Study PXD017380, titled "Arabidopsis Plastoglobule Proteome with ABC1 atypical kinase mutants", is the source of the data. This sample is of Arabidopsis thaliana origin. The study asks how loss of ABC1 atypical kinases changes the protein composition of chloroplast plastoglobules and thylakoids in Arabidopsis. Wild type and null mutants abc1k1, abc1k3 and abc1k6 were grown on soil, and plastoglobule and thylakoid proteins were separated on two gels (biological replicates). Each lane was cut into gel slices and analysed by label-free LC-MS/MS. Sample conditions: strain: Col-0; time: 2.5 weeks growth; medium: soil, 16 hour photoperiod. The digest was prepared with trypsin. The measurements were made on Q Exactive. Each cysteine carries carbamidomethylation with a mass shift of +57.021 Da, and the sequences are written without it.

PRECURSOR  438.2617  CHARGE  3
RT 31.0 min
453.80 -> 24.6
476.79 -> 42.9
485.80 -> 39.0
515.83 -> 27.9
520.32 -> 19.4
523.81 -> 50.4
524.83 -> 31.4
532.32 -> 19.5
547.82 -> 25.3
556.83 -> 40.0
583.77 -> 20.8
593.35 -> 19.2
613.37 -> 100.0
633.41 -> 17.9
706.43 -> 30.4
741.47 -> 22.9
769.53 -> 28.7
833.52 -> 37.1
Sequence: SIAAHTVILLM[Oxidation]K (almost certain)
PTMs: oxidation on M11; Calculated mass: 1311.7584 Da; Bond coverage: 6 of 11; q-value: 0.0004; Neutral mass: 1311.763 Da; Order not shown by the fragments: T6-V7, L9-K12
Annotation: 520.32 y4, 633.41 y5, 833.52 y7, 485.80 y8^2, 556.83 y10^2, 613.37 y11^2, 453.80 y8-CH4SO^2, 476.79 y8-H2O^2, 524.83 y10-CH4SO^2, 547.82 y10-H2O^2